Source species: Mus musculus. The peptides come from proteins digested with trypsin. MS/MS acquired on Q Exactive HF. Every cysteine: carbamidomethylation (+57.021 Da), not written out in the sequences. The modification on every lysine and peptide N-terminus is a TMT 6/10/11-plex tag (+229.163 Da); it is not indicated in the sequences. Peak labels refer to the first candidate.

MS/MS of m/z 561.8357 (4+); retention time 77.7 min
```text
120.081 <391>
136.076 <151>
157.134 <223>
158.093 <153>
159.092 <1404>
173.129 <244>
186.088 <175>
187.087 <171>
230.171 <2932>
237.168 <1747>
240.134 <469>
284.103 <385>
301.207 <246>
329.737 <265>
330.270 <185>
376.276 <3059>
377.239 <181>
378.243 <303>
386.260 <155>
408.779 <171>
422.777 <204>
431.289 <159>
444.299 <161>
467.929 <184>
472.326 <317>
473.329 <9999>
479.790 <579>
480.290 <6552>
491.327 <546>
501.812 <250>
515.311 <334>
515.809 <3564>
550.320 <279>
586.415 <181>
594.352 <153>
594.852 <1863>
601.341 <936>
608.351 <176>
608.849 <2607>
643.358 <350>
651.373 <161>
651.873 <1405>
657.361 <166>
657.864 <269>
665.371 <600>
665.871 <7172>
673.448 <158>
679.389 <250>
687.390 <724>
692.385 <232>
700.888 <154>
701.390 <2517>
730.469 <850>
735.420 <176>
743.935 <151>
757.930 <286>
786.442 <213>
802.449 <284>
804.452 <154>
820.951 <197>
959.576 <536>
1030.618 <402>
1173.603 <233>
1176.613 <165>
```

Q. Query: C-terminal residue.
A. That is lysine (K).

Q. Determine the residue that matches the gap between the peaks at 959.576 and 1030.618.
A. Gap 71.042: alanine (A), residue mass 71.037.

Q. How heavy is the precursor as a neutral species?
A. It is 2243.314 Da, since (m/z − 1.00728) × 4 gives that value.

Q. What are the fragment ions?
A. 158.093: internal-NA-CO; 159.092: imm(W); 186.088: internal-NA; 230.171: intact tag; 237.168: y2++; 301.207: b1; 329.737: b2++; 376.276: y1; 422.777: b3++; 473.329: y2; 480.290: b4++; 515.809: b5++; 586.415: y3; 608.849: b6++; 657.361: b7-NH3++; 665.871: b7++; 673.448: y4; 692.385: b8-H2O++; 700.888: y11++; 701.390: b8++; 730.469: y5; 757.930: b9++; 786.442: b10++; 820.951: b11-H2O++; 959.576: b4; 1030.618: b5

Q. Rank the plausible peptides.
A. AKWDAWNALGSLPK, confident

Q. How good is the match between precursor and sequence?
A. The theoretical value, m/z 561.8332, yields a relative error of +4.5 ppm.